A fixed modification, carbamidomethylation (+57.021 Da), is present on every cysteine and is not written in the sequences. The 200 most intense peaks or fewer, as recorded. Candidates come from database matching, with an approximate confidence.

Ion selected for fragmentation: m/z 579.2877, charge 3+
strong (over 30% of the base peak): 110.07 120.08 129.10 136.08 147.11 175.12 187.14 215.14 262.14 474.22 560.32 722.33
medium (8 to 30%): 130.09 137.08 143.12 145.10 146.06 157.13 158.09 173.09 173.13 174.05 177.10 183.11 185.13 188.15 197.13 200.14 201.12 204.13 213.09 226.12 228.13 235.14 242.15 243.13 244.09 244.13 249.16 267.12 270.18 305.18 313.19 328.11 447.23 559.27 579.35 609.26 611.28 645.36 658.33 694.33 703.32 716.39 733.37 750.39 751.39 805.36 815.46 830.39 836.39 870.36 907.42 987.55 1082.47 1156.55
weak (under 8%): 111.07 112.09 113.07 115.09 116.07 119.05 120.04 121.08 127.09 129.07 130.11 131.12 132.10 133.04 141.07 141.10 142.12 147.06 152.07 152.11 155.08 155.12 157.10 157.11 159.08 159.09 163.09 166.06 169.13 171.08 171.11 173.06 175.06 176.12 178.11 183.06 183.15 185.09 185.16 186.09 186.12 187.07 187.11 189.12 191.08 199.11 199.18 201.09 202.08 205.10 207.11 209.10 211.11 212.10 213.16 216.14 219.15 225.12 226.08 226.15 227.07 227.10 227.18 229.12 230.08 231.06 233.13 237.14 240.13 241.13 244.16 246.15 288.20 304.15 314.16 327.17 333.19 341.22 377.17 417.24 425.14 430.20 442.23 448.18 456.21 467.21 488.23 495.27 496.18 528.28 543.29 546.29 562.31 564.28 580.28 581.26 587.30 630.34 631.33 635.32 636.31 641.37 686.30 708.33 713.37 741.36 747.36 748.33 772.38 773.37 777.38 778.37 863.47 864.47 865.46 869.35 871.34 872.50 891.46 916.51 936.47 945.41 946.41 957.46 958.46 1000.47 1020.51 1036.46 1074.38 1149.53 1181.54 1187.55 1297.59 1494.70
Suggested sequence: LEALQVHN(deam)GDALPDDK (99%)
Molecular formula: C74H118N20O28; Calculated mass: 1734.8424 Da; Mass error: -0.7 ppm; Intensity explained: 27%; Bonds covered: 12 of 15; Protein: MAP7 domain-containing protein 1 isoform X1 (LOC118278271, A0A9R0DHD3); Protein positions: 440-455; Species: Spodoptera frugiperda
Ions assigned:
- 110.07: immonium H
- 111.07: immonium H 13C
- 129.10: y1-18
- 130.09: y1-17
- 130.11: y1-18 13C
- 147.11: y1
- 215.14: a2
- 216.14: a2 13C
- 225.12: b2-18
- 243.13: b2
- 244.09: GDA internal
- 244.13: y2-18
- 262.14: y2
- 313.19: ALQ internal
- 328.11: PDD internal
- 341.22: LQV internal
- 377.17: y3
- 425.14: HN(deam)GD internal
- 442.23: EALQ internal
- 456.21: y4-18
- 474.22: y4
- 587.30: y5
- 658.33: y6
- 747.36: y14^2+
- 773.37: y7
- 830.39: y8
- 945.41: y9
- 1082.47: y10
- 1181.54: y11

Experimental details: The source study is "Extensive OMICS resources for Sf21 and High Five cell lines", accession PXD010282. The study covers Spodoptera frugiperda and Trichoplusia ni. The sample: strain: Sf21; material: cells; extract: tryptic peptides, high pH reversed-phase prefractionated; method: MaxQuant Andromeda peak list, HCD FTMS. enzyme=trypsin. Processing: isotope clusters collapsed and converted to charge 1; other peaks left as measured.